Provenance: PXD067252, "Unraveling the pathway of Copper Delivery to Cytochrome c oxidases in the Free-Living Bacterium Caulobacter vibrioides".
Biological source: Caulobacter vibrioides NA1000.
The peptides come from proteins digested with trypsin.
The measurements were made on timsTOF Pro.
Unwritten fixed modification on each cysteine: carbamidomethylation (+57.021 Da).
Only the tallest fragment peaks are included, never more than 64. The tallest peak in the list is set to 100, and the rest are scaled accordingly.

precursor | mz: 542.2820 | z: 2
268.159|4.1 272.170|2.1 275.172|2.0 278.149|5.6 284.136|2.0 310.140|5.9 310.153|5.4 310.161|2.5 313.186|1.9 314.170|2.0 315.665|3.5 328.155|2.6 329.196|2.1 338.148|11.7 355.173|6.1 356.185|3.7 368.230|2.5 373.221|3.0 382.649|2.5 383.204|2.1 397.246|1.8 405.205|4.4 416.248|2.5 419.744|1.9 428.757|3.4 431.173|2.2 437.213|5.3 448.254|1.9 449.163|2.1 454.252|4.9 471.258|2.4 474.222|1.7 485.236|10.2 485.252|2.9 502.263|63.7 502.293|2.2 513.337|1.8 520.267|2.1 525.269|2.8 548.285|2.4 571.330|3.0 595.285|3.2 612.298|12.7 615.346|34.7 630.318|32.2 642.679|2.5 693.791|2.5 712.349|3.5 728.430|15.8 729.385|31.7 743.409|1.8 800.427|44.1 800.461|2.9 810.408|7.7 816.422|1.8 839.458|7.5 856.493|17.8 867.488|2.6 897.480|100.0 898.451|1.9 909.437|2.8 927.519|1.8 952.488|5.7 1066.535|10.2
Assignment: WPAVQPTER, 0.99
Mods: none; Chemical formula: C49H74N14O14; Theoretical neutral mass: 1082.5509 Da; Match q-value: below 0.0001; Protein match: protein O-GlcNAc transferase (CCNA_01164, A0A0H3C799); Order not fixed by the main ion series: T7-E8
Peak identities:
268.159|4.1 [n/a] 272.170|2.1 [n/a] 275.172|2.0 [n/a] 278.149|5.6 [n/a] 284.136|2.0 [b2] 310.140|5.9 [n/a] 310.153|5.4 [n/a] 310.161|2.5 [n/a] 313.186|1.9 [n/a] 314.170|2.0 [n/a] 315.665|3.5 [y5^2] 328.155|2.6 [n/a] 329.196|2.1 [n/a] 338.148|11.7 [n/a] 355.173|6.1 [b3] 356.185|3.7 [n/a] 368.230|2.5 [n/a] 373.221|3.0 [n/a] 382.649|2.5 [n/a] 383.204|2.1 [n/a] 397.246|1.8 [n/a] 405.205|4.4 [y3] 416.248|2.5 [n/a] 419.744|1.9 [n/a] 428.757|3.4 [n/a] 431.173|2.2 [n/a] 437.213|5.3 [n/a] 448.254|1.9 [n/a] 449.163|2.1 [n/a] 454.252|4.9 [b4] 471.258|2.4 [n/a] 474.222|1.7 [n/a] 485.236|10.2 [y4-NH3] 485.252|2.9 [n/a] 502.263|63.7 [y4] 502.293|2.2 [n/a] 513.337|1.8 [n/a] 520.267|2.1 [n/a] 525.269|2.8 [n/a] 548.285|2.4 [n/a] 571.330|3.0 [n/a] 595.285|3.2 [n/a] 612.298|12.7 [y5-H2O] 615.346|34.7 [n/a] 630.318|32.2 [y5] 642.679|2.5 [n/a] 693.791|2.5 [n/a] 712.349|3.5 [y6-NH3] 728.430|15.8 [n/a] 729.385|31.7 [y6] 743.409|1.8 [n/a] 800.427|44.1 [y7] 800.461|2.9 [n/a] 810.408|7.7 [n/a] 816.422|1.8 [n/a] 839.458|7.5 [n/a] 856.493|17.8 [n/a] 867.488|2.6 [n/a] 897.480|100.0 [y8] 898.451|1.9 [n/a] 909.437|2.8 [b8] 927.519|1.8 [n/a] 952.488|5.7 [n/a] 1066.535|10.2 [n/a]